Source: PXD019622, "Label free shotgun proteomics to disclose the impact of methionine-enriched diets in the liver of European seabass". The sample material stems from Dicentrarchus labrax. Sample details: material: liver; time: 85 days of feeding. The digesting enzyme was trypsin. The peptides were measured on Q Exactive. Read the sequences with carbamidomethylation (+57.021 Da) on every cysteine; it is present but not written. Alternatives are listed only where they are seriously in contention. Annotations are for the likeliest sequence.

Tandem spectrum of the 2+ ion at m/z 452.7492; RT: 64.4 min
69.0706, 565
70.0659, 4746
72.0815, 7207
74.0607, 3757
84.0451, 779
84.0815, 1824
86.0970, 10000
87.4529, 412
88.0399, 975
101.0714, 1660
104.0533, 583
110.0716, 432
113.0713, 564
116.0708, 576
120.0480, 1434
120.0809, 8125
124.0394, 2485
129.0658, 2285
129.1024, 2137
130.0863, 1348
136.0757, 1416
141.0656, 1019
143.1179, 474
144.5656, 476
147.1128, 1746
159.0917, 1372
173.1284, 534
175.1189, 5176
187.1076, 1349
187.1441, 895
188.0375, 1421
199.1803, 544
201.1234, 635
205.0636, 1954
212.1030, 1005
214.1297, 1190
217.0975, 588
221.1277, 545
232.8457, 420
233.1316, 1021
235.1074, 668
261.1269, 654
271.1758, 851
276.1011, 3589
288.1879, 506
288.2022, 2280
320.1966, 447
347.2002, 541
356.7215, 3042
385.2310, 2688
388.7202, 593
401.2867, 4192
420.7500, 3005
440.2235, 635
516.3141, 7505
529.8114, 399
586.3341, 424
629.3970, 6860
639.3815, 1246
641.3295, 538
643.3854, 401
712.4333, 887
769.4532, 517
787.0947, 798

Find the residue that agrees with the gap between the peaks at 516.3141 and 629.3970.
Observed difference: 113.0829. Matching residue: leucine or isoleucine (L/I). Residue mass: 113.0841.

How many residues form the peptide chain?
Peptide length = 8 residues.

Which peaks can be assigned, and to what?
{"175.1189": "y(1) +R", "288.2022": "y(2) +L", "401.2867": "y(3) +L", "516.3141": "y(4) +D", "629.3970": "y(5) +L", "388.7202": "y(6)^2 +M[+15.9949]", "129.0658": "b(2) +AG", "276.1011": "b(3) +M[+15.9949]", "271.1758": "y(2)-17", "712.4333": "y(6)-64", "356.7215": "y(6)-64^2", "769.4532": "y(7)-64", "212.1030": "b(3)-64", "101.0714": "a(2)", "420.7500": "precursor-64^2", "86.0970": "L/I immonium", "88.0399": "D immonium", "104.0533": "M immonium"}

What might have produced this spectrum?
AGM[+15.9949]LDLLR (99%)